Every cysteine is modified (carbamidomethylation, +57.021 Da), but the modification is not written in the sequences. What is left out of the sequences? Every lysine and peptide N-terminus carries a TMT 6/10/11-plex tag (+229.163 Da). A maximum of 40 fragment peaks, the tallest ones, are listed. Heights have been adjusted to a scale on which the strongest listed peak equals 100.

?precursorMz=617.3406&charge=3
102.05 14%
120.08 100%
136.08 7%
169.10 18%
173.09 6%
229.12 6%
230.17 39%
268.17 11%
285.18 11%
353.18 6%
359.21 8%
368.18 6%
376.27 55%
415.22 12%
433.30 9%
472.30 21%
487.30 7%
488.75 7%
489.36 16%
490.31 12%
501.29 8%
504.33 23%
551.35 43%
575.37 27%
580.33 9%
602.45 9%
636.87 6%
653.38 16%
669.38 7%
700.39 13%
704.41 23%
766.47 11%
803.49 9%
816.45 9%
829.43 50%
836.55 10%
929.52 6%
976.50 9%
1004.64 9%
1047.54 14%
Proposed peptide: ELPMEFAVEAQK 99%
Molecular formula: C78[13C]8H138N16[15N]2O24S | Mass error: -3.3 ppm | Intensity explained: 60% | Backbone bonds with an ion: 10 of 11 | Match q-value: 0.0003 | Taxon: Qipengyuania flava | Observed mass: 1849.000 Da | Residues whose order the peaks leave open: P3-M4
Fragment ions:
  102.05 immonium E
  120.08 immonium F
  229.12 int VE
  230.17 cleaved tag
  359.21 b1
  376.27 y1
  472.30 b2
  504.33 y2
  575.37 y3
  700.39 b4
  704.41 y4
  803.49 y5
  829.43 b5
  976.50 b6
  1047.54 b7

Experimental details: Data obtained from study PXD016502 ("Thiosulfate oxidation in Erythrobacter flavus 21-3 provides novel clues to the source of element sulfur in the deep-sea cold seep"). This one is from Qipengyuania flava. Experimental condition: strain: 21-3; genome: CP032228; material: cells; genotype: wild type; medium: 2216E marine broth in artificial seawater. Protease for the digest: trypsin. Spectra were acquired by HCD fragmentation; the instrument was Q Exactive Plus.